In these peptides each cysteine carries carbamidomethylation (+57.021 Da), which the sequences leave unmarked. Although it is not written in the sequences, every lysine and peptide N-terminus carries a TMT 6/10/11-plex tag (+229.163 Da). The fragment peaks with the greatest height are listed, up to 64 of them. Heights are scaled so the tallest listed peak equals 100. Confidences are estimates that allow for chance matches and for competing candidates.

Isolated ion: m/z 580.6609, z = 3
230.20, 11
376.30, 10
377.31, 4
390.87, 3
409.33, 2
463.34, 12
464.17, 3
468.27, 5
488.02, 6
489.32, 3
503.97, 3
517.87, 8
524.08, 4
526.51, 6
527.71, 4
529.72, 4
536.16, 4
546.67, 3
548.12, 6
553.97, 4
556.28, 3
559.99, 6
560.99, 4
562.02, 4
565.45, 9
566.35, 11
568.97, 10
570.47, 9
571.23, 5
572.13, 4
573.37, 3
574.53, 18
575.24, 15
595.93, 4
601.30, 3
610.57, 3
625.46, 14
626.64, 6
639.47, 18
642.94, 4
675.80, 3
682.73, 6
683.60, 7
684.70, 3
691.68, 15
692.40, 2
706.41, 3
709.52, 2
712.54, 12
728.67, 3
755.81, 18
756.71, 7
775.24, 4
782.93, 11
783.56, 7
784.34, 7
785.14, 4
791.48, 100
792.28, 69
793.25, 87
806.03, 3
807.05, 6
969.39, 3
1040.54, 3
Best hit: SGNIVAGIANESK + a sodium ion in place of a proton (+21.982 Da) (site open)
Certainty: probable
Precursor neutral mass: 1738.961 Da
What each peak is:
* 376.30 = y1+
* 463.34 = y2+
* 464.17 = y2+ isotope
* 570.47 = y9++
* 601.30 = b4+
* 639.47 = b11++
* 712.54 = y12++
* 969.39 = y7+
* 1040.54 = y8+

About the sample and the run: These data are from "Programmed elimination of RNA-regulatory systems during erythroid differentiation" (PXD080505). Species listed for the study: Homo sapiens and Mus musculus. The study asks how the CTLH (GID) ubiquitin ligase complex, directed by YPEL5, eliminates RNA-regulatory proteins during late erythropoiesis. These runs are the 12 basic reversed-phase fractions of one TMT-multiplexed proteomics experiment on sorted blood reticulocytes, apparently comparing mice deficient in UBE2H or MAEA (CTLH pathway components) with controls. Recorded for this sample: material: sorted blood reticulocytes; method: TMT multiplexed, SPS-MS3 with FAIMS; fraction: BPRP fraction 06. Proteins were subjected to digestion with trypsin. The technique used to fragment the peptides was CID. Fragment masses are of low resolution, good to about 0.5 m/z.